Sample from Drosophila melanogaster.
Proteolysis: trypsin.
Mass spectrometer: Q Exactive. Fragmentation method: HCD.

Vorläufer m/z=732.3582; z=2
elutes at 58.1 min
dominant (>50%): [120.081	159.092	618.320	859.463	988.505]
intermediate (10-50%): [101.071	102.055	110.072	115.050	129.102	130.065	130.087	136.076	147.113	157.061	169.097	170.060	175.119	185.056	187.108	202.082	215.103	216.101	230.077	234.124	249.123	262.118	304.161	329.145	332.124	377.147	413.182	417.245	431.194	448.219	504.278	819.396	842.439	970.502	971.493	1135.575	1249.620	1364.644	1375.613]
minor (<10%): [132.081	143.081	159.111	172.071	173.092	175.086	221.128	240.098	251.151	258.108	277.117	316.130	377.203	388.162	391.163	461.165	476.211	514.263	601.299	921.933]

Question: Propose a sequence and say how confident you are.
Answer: {"VDNFEQLNSLER": "high, 99%"}

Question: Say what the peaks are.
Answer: 101.071 = imm Q; 102.055 = imm E; 120.081 = imm F; 175.119 = y1; 187.108 = a2; 202.082 = int NS; 215.103 = b2; 230.077 = int DN; 234.124 = int NF-CO; 240.098 = int EQ-H2O; 249.123 = int FE-CO; 258.108 = int EQ; 262.118 = int NF; 277.117 = int FE; 304.161 = y2; 329.145 = b3; 377.147 = int DNF; 391.163 = int NFE; 417.245 = y3; 448.219 = a4; 476.211 = b4; 504.278 = y4; 601.299 = y5-NH3; 618.320 = y5; 842.439 = y7-NH3; 859.463 = y7; 970.502 = y8-H2O; 988.505 = y8; 1135.575 = y9; 1249.620 = y10; 1364.644 = y11

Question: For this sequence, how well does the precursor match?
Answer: Compared with the calculated m/z (732.3599), the error amounts to -2.3 ppm.

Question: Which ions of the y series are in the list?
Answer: y1, y2, y3, y4, y5, y7, y8, y9, y10 and y11.